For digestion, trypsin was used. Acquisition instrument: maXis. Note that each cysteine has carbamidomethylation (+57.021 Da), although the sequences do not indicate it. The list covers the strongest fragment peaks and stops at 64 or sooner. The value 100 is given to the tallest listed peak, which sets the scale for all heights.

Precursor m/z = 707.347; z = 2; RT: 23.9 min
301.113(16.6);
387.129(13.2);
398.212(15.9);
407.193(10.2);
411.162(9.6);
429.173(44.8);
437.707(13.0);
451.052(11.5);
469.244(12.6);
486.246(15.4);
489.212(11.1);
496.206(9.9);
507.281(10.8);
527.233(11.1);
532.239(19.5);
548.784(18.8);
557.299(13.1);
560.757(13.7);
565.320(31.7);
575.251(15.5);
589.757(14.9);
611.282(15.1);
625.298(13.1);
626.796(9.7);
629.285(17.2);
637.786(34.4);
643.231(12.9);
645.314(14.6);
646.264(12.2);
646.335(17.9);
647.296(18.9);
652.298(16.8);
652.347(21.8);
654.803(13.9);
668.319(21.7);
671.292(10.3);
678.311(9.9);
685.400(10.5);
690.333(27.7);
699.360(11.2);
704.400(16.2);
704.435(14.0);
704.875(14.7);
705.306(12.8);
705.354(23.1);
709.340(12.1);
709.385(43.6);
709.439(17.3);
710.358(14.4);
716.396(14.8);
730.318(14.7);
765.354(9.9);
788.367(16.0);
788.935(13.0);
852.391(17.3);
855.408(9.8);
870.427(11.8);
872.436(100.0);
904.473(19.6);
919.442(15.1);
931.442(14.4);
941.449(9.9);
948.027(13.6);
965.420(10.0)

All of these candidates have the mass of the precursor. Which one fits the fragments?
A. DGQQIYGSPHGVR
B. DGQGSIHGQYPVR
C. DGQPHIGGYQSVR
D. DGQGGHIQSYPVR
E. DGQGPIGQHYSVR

The answer is DGQQIYGSPHGVR, option A.

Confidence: 99%
Peak identities: 872.436 -> y8; 429.173 -> b4; 709.385 -> y7; 565.320 -> y5; 652.347 -> y6; 548.784 -> y10-17^2; 301.113 -> b3; 611.282 -> b12-18^2; 557.299 -> y10^2; 705.306 -> b6; 855.408 -> y8-17; 411.162 -> b4-18